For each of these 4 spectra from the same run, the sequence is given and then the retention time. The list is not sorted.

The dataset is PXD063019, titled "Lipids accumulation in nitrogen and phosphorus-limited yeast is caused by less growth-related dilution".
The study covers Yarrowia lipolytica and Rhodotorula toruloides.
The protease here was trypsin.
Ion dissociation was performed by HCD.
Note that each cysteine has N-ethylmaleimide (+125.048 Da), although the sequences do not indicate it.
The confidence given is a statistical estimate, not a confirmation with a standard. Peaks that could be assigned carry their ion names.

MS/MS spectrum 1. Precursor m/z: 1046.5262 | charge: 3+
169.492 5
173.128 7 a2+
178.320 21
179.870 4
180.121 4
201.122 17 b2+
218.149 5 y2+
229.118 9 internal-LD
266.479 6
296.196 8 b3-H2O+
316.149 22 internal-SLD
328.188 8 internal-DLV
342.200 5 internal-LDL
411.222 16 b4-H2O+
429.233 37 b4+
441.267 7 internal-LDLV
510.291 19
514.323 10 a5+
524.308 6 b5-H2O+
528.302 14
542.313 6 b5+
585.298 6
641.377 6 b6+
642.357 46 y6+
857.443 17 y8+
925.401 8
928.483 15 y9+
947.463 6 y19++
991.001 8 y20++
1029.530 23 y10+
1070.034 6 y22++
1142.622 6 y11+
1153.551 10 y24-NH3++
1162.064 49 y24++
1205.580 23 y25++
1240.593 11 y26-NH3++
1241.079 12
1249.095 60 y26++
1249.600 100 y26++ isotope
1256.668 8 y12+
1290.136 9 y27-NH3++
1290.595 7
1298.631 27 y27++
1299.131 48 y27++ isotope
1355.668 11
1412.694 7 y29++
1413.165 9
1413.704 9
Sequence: ISLDLVSSPSSASPSHSASANLTASQPQAQAK, 0.99
RT: 58.3 min

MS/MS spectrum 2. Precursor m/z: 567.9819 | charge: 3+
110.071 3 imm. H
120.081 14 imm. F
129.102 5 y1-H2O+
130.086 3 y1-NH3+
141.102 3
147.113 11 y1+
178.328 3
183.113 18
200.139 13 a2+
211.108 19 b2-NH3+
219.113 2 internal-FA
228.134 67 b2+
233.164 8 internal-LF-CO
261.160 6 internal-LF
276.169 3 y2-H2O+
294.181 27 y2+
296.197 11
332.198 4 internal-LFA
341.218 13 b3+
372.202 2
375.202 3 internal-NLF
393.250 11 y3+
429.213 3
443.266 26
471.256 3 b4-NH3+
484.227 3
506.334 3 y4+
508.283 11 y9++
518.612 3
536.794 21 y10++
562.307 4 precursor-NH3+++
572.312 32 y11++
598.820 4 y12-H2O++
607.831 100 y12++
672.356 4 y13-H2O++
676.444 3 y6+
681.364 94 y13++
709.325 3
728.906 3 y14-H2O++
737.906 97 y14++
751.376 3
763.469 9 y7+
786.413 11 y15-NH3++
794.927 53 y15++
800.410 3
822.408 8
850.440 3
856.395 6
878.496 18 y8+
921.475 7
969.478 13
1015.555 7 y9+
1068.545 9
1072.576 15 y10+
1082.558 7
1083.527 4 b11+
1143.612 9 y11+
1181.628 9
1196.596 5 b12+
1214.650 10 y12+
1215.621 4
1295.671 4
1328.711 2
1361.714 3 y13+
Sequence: LNLFAAGHDSGLIVFK, 0.99
RT: 80.6 min

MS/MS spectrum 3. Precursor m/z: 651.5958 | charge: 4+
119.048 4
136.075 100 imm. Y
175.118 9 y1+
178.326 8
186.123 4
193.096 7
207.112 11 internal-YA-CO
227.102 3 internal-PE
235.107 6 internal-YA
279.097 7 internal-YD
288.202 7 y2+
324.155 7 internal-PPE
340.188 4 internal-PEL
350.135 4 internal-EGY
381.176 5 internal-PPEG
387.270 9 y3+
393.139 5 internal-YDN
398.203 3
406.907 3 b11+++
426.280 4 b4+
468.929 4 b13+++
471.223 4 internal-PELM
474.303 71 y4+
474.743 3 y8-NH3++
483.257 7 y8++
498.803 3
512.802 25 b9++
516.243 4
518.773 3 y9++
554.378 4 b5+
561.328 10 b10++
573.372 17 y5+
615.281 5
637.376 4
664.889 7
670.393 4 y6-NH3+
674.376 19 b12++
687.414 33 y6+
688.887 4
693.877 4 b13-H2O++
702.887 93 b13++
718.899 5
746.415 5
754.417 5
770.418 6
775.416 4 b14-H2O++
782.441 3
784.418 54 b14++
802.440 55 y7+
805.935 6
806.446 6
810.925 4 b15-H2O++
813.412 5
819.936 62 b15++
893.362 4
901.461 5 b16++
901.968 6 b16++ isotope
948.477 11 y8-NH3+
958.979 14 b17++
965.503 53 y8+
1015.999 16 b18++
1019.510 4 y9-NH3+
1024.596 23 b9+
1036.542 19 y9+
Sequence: VRGIKPELMPPEGYAYDNVSVLR, 0.99
RT: 65.6 min

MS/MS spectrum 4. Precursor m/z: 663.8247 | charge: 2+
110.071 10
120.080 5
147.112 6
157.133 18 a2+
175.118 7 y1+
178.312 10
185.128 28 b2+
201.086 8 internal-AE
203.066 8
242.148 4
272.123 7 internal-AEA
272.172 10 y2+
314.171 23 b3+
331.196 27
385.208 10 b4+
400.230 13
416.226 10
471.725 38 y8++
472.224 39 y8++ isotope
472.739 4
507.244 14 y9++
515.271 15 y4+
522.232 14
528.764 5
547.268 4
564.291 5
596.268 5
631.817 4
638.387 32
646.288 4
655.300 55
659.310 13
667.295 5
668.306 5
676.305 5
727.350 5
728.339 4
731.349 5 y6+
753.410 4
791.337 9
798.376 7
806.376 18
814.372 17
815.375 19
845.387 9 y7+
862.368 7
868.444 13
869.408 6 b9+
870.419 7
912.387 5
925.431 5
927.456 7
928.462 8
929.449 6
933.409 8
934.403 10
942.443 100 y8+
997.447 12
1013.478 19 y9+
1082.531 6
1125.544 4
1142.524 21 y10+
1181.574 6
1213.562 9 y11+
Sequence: IAEAPNTDGWPR, 0.99
RT: 44.2 min